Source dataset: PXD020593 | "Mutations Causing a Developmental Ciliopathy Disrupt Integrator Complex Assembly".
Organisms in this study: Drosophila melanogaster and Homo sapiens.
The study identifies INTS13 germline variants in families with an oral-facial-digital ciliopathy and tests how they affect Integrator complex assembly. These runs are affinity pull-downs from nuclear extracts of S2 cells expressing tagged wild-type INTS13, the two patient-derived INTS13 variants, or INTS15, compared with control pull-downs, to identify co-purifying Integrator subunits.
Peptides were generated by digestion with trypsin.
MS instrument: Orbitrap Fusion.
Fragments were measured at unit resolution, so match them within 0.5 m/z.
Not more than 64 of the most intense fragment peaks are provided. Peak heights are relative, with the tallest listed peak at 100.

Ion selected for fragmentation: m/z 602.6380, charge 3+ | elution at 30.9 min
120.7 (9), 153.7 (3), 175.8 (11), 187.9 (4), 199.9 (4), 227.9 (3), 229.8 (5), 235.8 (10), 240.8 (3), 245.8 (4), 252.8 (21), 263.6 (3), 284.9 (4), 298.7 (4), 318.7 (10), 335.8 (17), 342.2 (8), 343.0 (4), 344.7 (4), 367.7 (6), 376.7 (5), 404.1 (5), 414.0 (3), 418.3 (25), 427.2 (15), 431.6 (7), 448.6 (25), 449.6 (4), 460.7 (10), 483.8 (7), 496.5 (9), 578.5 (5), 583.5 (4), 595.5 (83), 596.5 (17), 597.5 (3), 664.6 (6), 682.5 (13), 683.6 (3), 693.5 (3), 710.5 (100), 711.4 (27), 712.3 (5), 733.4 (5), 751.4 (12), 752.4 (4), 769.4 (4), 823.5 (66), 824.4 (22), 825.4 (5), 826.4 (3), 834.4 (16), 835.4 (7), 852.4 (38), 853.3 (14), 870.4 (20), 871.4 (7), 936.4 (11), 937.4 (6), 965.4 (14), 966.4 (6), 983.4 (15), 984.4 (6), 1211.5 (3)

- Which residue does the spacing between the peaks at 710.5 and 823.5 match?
  That is a gap of 113.0, so it matches leucine or isoleucine (L/I) (residue mass 113.1).

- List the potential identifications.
  NHPFVSSTLLDFLC(+57.02)R
Chance of being right: 99%

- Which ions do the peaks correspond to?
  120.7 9 unknown
153.7 3 unknown
175.8 11 unknown
187.9 4 unknown
199.9 4 unknown
227.9 3 unknown
229.8 5 unknown
235.8 10 unknown
240.8 3 unknown
245.8 4 unknown
252.8 21 unknown
263.6 3 unknown
284.9 4 unknown
298.7 4 unknown
318.7 10 unknown
335.8 17 unknown
342.2 8 unknown
343.0 4 unknown
344.7 4 unknown
367.7 6 unknown
376.7 5 unknown
404.1 5 unknown
414.0 3 unknown
418.3 25 unknown
427.2 15 unknown
431.6 7 unknown
448.6 25 y3+
449.6 4 y3+ 13C
460.7 10 unknown
483.8 7 unknown
496.5 9 b4+
578.5 5 unknown
583.5 4 unknown
595.5 83 y4+ or b5+
596.5 17 unknown
597.5 3 unknown
664.6 6 b6-H2O+
682.5 13 b6+
683.6 3 b6+ 13C
693.5 3 y5-NH3+
710.5 100 y5+
711.4 27 y5+ 13C
712.3 5 unknown
733.4 5 unknown
751.4 12 unknown
752.4 4 unknown
769.4 4 b7+
823.5 66 y6+
824.4 22 y6+ 13C
825.4 5 unknown
826.4 3 unknown
834.4 16 unknown
835.4 7 unknown
852.4 38 unknown
853.3 14 unknown
870.4 20 b8+
871.4 7 b8+ 13C
936.4 11 y7+
937.4 6 y7+ 13C
965.4 14 unknown
966.4 6 unknown
983.4 15 b9+
984.4 6 b9+ 13C
1211.5 3 unknown

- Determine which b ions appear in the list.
  b4, b6, b7, b8 and b9.

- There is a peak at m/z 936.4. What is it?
  What appears at m/z 936.4 is y7+, namely the last 7 residues (LLDFLCR), charge 1+.

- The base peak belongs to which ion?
  m/z 710.5 corresponds to y5+, i.e. the last 5 residues (DFLCR), charge 1+.